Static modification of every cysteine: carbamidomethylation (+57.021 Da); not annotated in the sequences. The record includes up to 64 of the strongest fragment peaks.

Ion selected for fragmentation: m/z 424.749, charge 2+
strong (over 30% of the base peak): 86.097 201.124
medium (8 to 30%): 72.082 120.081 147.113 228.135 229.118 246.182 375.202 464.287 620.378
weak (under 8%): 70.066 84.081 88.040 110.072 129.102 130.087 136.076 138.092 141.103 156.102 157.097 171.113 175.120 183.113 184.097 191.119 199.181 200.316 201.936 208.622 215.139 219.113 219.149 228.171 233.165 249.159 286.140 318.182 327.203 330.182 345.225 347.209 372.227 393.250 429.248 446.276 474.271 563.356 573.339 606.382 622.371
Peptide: DLGVAFVK - confident
Share of listed intensity explained: 83%
Observed mass: 847.483 Da
Annotated peaks:
72.082	immonium V
84.081	immonium K-NH3
86.097	immonium L/I
88.040	a(1)
120.081	immonium F
129.102	y(1)-H2O
130.087	y(1)-NH3
147.113	y(1)
157.097	internal-GV
171.113	internal-LG
191.119	internal-AF-CO
201.124	a(2)
219.113	internal-AF
228.135	internal-GVA
228.171	y(2)-H2O
229.118	b(2)
246.182	y(2)
286.140	b(3)
318.182	internal-VAF
375.202	internal-GVAF
393.250	y(3)
446.276	y(4)-H2O
464.287	y(4)
563.356	y(5)
620.378	y(6)

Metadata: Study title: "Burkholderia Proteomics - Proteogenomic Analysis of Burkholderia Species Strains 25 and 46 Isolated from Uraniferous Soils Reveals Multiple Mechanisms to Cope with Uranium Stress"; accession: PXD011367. Biological source: Burkholderia sp. H5.7(2011). Sample details: strain: SRS-46; genome: SAMN08567954; material: cells; treatment: uranyl nitrate; dose: 1000 µM uranium; time: 1 day; medium: 4 M medium with 0.04% yeast extract. Peptides were produced with trypsin as the protease. Instrument: Q Exactive.